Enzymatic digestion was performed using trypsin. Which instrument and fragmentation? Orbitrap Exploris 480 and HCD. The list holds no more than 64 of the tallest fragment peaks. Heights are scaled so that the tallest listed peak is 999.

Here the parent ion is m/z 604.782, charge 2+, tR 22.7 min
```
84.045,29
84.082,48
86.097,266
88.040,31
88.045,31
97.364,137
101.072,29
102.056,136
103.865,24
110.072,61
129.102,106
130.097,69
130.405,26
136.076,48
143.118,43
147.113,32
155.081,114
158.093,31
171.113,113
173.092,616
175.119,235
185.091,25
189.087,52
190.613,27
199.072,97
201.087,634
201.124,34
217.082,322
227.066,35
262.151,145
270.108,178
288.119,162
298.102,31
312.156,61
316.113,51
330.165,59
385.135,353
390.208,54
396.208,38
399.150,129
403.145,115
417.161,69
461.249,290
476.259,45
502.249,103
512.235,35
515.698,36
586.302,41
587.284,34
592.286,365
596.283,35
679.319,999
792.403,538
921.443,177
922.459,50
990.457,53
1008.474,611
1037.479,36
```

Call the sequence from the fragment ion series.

The precursor is at m/z 604.782, its charge is 2+, and its neutral mass is 1207.549 Da.

y ladder, read from the C-terminal end, beginning with water plus a proton (19.018):
y1 175.119: +156.101 = R
y2 262.151: +87.032 = S
y3 390.208: +128.057 = Q
y4 461.249: +71.041 = A
y5 592.286: +131.037 = M
y6 679.319: +87.033 = S
y7 792.403: +113.084 = L/I
y8 921.443: +129.040 = E
y9 1008.474: +87.031 = S
The whole peptide (MH+) lies 200.08 above the last y ion, matching possibly A + E (order not shown)

b series, read from the N-terminus, beginning at a proton (1.007):
b2 201.087: +200.080 = possibly A + E, or C + P (order not shown)
b3 288.119: +87.032 = S
b4 417.161: +129.042 = E

From these steps alone: {200.080}SELSMAQSR. Any L could be I.

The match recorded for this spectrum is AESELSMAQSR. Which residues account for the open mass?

200.080 = AE (calculated 200.080)
The peptide's calculated mass is 1207.550 Da.

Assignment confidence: very high, 99%
Fragment annotation: 84.045 [E-18 immonium] | 86.097 [L/I immonium] | 101.072 [Q immonium] | 102.056 [E immonium] | 158.093 [y1-17] | 173.092 [a2] | 175.119 [y1] | 189.087 [int. ES-28] | 199.072 [int. ES-18] | 201.087 [b2] | 201.124 [int. LS] | 217.082 [int. ES] | 262.151 [y2] | 270.108 [b3-18] | 288.119 [b3] | 312.156 [int. SEL-18] | 330.165 [int. SEL] | 390.208 [y3] | 399.150 [b4-18] | 417.161 [b4] | 461.249 [y4] | 512.235 [b5-18] | 592.286 [y5] | 679.319 [y6] | 792.403 [y7] | 921.443 [y8] | 1008.474 [y9]